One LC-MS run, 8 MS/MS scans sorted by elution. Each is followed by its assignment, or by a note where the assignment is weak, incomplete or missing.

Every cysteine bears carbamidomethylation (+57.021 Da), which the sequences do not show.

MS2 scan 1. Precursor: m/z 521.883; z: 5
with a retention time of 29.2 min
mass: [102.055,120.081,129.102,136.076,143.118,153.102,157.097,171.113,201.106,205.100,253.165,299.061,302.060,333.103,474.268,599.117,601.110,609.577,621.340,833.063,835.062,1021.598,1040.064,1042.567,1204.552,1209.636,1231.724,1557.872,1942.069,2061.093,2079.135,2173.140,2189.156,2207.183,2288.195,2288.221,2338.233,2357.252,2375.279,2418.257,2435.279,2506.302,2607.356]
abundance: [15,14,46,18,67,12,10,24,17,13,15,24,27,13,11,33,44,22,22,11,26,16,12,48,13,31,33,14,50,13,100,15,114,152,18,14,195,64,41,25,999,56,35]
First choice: AVPMQHNNRPTQPLKGRTVRASF
Probability correct: 90%
Formula: C112H185N39O31S | Calculated monoisotopic mass: 2604.3819 Da | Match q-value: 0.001 | Species: Homo sapiens
Marked peaks: 2435.279 y21 | 2338.233 y20 | 2207.183 y19 | 2189.156 y19-H2O | 2079.135 y18 | 143.118 a2 | 1942.069 y17 | 1231.724 y11 | 1209.636 y21-NH3++ | 2418.257 y21-NH3 | 171.113 b2 | 1021.598 y9 | 120.081 immonium F | 1557.872 y14 | 2061.093 y18-H2O | 153.102 b2-H2O | 1040.064 y18++

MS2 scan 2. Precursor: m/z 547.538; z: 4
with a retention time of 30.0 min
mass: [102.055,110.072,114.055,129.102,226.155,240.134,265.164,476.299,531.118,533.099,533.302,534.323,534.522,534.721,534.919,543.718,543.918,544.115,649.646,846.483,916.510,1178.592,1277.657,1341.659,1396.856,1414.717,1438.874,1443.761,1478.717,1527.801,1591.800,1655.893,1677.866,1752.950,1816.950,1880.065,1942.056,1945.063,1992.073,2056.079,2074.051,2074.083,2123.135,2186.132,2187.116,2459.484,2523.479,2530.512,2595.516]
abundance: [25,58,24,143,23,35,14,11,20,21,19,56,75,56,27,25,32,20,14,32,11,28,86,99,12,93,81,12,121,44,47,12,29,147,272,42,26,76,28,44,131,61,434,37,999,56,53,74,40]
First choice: (ac)-AEKPKLHYSNIRGRM(ox)ESI
Probability correct: 90%
Formula: C94H155N29O29S | Calculated monoisotopic mass: 2186.1266 Da | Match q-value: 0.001 | Species: Homo sapiens
Marked peaks: 1816.950 y15 | 1752.950 y15-CH4SO | 1478.717 y12 | 1341.659 y11 | 1414.717 y12-CH4SO | 1277.657 y11-CH4SO | 2074.083 y17 | 110.072 immonium H | 1591.800 y13 | 1527.801 y13-CH4SO | 846.483 b7 | 1178.592 y10 | 102.055 immonium E | 114.055 b1 | 1655.893 y14-CH4SO | 476.299 int(PKLH)

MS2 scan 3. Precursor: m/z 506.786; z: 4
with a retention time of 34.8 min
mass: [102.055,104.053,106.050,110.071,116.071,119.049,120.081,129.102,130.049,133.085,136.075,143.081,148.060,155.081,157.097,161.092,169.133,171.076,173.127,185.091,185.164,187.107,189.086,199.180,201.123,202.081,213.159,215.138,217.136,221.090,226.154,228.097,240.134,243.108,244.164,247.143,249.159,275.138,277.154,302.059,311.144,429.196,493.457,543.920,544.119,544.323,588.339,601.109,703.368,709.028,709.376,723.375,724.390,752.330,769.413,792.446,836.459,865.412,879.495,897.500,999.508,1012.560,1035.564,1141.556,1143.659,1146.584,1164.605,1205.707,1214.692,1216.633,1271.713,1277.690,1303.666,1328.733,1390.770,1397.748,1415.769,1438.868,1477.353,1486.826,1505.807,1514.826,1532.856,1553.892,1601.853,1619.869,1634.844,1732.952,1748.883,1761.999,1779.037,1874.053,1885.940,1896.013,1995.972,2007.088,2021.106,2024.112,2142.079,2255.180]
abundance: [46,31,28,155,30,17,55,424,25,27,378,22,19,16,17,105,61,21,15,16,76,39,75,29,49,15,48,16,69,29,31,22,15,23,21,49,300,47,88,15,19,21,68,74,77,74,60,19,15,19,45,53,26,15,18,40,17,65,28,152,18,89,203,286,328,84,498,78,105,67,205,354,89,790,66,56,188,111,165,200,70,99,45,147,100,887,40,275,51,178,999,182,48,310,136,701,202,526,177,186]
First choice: KYIPSRGPLDKWRALHS
Probability correct: 90%
Formula: C93H146N28O23 | Calculated monoisotopic mass: 2023.1116 Da | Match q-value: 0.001 | Species: Homo sapiens
Marked peaks: 1619.869 y14 | 2024.112 parent | 136.075 immonium Y | 1896.013 y16 | 1732.952 y15 | 110.071 immonium H | 897.500 y7 | 1601.853 y14-H2O | 1012.560 parent++ | 275.138 b2-NH3 | 879.495 y7-H2O | 106.050 y1 | 243.108 y2 | 769.413 y6
Probably co-isolated: YLIKQHNEDILEYKRRNGLE [z=5] - 148.060 y1 | 277.154 b2 | 1035.564 y8 | 1141.556 b9 | 1164.605 y9 | 1277.690 y10 | 1390.770 y11 | 1505.807 y12 | 1634.844 y13 | 1748.883 y14 | 1885.940 y15 | 2255.180 y18

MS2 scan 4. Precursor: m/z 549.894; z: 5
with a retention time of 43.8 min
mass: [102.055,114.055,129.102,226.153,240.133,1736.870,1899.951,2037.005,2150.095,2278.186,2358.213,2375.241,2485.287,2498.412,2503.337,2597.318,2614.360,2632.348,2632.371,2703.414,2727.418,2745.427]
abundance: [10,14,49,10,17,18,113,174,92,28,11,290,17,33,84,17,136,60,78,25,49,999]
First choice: (ac)-AEKPKLHYFNARGRMESTRWLL
Probability correct: 90%
Formula: C124H193N37O32S | Calculated monoisotopic mass: 2744.4333 Da | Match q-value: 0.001 | Species: Homo sapiens
Marked peaks: 2745.427 parent | 2375.241 y19 | 2037.005 y16 | 1899.951 y15 | 2150.095 y17 | 2503.337 y20 | 2632.371 y21 | 2278.186 y18 | 2597.318 b21-NH3 | 114.055 b1 | 2358.213 y19-NH3 | 226.153 int(KP) | 102.055 immonium E

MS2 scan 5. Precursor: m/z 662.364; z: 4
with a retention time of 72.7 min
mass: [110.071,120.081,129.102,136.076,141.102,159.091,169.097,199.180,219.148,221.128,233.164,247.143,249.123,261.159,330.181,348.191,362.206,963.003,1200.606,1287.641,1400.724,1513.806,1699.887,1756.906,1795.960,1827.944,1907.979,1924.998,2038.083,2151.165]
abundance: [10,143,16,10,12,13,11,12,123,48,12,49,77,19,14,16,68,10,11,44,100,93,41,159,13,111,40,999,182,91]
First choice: FTVWIIGGGTTPMLSWLNIRVGVE
Probability correct: 35%
Marked peaks: 120.081 immonium F | 1513.806 y13 | 249.123 b2 | 221.128 a2 | 348.191 b3 | 330.181 b3-H2O | 159.091 immonium W

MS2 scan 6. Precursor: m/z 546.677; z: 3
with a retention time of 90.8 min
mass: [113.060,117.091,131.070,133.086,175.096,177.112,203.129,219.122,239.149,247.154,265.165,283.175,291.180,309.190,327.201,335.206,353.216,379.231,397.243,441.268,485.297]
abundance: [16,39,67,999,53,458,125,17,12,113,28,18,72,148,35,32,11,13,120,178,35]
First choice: no reliable match

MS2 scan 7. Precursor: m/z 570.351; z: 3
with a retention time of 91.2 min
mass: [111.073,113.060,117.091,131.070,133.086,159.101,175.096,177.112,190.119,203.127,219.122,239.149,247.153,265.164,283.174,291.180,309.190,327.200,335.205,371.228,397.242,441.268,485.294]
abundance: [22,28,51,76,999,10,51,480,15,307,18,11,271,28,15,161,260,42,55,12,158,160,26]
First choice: no reliable match

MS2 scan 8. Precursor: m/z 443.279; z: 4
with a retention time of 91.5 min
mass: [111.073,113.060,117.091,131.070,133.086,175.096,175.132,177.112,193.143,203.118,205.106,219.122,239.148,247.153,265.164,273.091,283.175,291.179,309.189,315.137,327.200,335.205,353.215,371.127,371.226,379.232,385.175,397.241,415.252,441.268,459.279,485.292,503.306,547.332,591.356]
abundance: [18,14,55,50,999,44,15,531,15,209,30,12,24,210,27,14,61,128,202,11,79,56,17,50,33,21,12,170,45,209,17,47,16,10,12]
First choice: no peptide assigned

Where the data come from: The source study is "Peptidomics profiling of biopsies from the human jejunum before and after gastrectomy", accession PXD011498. The sample is from Homo sapiens. Sample conditions: material: jejunum biopsy tissue; extract: peptides, guanidine HCl homogenate, acetonitrile precipitation, HLB solid phase extraction, reduced and alkylated. Digestion enzyme: none used. Which instrument? Q Exactive.